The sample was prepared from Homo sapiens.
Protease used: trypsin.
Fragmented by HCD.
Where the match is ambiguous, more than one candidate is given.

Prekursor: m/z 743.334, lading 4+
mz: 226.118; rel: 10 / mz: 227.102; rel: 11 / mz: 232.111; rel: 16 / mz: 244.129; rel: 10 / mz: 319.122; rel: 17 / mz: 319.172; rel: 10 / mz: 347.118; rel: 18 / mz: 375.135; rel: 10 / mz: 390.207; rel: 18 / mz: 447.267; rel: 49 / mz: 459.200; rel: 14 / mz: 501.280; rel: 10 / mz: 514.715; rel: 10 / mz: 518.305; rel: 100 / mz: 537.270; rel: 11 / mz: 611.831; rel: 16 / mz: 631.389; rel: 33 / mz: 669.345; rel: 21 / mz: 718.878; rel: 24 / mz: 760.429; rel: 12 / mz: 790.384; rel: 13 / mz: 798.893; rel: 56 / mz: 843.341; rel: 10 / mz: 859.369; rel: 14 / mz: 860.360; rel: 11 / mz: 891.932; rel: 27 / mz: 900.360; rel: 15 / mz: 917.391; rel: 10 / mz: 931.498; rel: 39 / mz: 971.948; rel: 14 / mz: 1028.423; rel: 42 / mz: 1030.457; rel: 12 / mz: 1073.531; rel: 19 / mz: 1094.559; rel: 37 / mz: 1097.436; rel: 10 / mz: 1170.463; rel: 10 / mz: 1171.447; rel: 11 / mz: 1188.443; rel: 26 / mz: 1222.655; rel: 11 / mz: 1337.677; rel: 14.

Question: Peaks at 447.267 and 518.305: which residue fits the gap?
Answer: The gap equals 71.038 and corresponds to alanine (A), which has a residue mass of 71.037.

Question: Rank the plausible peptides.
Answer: ATQC[+57.0215]HGSTGQC[+57.0215]WC[+57.0215]VDKYGNELAGSRK (confident, 99%)

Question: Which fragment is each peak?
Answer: y5 518.305 | y14^2 798.893 | y4 447.267 | b10 1028.423 | y9 931.498 | y10 1094.559 | y6 631.389 | y15^2 891.932 | b11 1188.443 | y13^2 718.878 | y12^2 669.345 | int(C[+57.0215]W) 347.118 | int(C[+57.0215]W-28) 319.122 | y11^2 611.831 | b9 900.360 | y12 1337.677 | y16^2 971.948 | y14-17^2 790.384 | y7 760.429 | y11 1222.655 | b10^2 514.715 | int(DK) 244.129 | b8 843.341 | b20^2 1170.463 | y5-17 501.280 | b19-17^2 1097.436 | int(C[+57.0215]VD) 375.135